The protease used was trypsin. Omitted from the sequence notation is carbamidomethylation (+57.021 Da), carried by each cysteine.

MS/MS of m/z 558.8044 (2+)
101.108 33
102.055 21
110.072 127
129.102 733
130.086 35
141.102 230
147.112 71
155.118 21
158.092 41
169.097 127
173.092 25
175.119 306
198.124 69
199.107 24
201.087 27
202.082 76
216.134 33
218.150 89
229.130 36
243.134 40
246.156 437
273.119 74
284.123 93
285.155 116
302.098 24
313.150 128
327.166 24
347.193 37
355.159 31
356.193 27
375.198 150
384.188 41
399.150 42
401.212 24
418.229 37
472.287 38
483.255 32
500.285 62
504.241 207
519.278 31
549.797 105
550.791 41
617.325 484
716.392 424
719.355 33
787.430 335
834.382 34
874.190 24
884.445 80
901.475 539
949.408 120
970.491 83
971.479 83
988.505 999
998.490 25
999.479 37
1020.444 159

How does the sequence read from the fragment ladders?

The precursor m/z of 558.8044 at charge 2+ translates to a neutral mass of 1115.594 Da.

For the y series, read from the C-terminus and start from water plus a proton (19.018):
y1 175.119: +156.101 = R
y2 246.156: +71.037 = A
y3 375.198: +129.042 = E
y4 504.241: +129.043 = E
y5 617.325: +113.084 = L/I
y6 716.392: +99.067 = V
y7 787.430: +71.038 = A
y8 901.475: +114.045 = N
y9 988.505: +87.030 = S
Mass difference, last y ion to MH+: 128.10 = K

The b ladder begins at 1.007 (a proton) and is read from the N-terminus:
b2 216.134: +215.127 = a gap that may be K + S (this step gives no order)
b4 401.212: +185.078 = a gap that may be A + N, or G + Q (this step gives no order)
b5 500.285: +99.073 = V

The matching sequence is KSNAVIEEAR, which has a calculated mass of 1115.593 Da. These steps cannot tell L from I.

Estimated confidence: 99%
Identified fragments:
101.108  a1
102.055  imm(E)
158.092  y1-NH3
173.092  internal EA-CO
175.119  y1
198.124  b2-H2O
199.107  b2-NH3
201.087  internal EA
202.082  internal SN
216.134  b2
229.130  y2-NH3
243.134  internal IE
246.156  y2
273.119  internal SNA
285.155  internal NAV
313.150  b3-NH3
375.198  y3
384.188  b4-NH3
401.212  b4
472.287  a5
483.255  b5-NH3
500.285  b5
504.241  y4
549.797  p-H2O^2+
617.325  y5
716.392  y6
787.430  y7
884.445  y8-NH3
901.475  y8
970.491  y9-H2O
971.479  y9-NH3
988.505  y9